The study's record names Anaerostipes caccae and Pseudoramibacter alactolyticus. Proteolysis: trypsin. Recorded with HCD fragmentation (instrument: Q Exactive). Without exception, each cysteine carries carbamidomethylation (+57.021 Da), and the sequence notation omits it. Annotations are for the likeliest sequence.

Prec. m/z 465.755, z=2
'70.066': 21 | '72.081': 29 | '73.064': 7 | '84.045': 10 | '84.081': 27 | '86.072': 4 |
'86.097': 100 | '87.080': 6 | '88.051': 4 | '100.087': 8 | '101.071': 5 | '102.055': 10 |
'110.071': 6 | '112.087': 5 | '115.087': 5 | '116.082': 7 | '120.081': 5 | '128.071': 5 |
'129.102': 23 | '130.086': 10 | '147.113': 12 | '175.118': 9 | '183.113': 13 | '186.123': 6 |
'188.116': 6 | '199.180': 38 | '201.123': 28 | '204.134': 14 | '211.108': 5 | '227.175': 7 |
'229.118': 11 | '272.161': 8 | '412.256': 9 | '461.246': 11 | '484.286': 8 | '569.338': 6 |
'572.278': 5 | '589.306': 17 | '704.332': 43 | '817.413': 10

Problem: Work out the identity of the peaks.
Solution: imm(Q-NH3) at 84.045 | imm(L/I) at 86.097 | imm(Q) at 101.071 | imm(R-NH3) at 112.087 | y_1 at 175.118 | a_2 at 199.180 | int(LD-CO) at 201.123 | b_2 at 227.175 | int(LD) at 229.118 | y_4 at 461.246 | y_5-NH3 at 572.278 | y_5 at 589.306 | y_6 at 704.332 | y_7 at 817.413

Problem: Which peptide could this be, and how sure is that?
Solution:
1. LLDQSAQR - 0.99

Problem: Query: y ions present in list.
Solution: y1, y4, y5, y6 and y7.

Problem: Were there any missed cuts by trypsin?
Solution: The peptide contains none.

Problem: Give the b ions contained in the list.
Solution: b2.